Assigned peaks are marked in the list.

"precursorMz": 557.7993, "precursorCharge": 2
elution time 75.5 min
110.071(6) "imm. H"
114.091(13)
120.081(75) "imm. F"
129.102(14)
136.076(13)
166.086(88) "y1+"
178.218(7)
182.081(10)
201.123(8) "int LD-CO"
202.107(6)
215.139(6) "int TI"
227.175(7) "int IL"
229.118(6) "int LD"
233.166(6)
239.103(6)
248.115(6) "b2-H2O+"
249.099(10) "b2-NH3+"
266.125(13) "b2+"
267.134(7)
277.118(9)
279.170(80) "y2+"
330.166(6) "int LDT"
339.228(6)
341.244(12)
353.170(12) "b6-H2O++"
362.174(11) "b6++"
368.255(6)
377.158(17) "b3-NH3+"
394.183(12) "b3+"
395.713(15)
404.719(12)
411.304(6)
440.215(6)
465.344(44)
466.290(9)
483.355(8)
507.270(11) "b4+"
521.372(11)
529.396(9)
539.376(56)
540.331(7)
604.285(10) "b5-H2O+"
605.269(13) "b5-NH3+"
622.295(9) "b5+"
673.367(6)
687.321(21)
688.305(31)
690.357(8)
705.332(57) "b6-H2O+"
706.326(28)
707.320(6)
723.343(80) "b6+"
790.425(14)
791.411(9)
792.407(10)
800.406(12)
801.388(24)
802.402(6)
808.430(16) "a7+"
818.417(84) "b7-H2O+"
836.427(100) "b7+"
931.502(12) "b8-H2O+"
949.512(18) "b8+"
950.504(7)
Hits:
  QHQLDTILF [confident, 99%]
PTMs: none; Formula: C51H79N13O15; Calculated mass: 1113.5819 Da; Precursor error: +2.0 ppm; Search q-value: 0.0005; Protein's organism: Homo sapiens; Measured neutral mass: 1113.584 Da; Residues whose order the peaks leave open: Q1-H2

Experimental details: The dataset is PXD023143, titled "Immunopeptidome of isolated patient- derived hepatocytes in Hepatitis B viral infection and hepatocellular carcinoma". Origin (species): Homo sapiens. Measurement was carried out with no protease digestion. These are HCD spectra acquired on Orbitrap Fusion Lumos.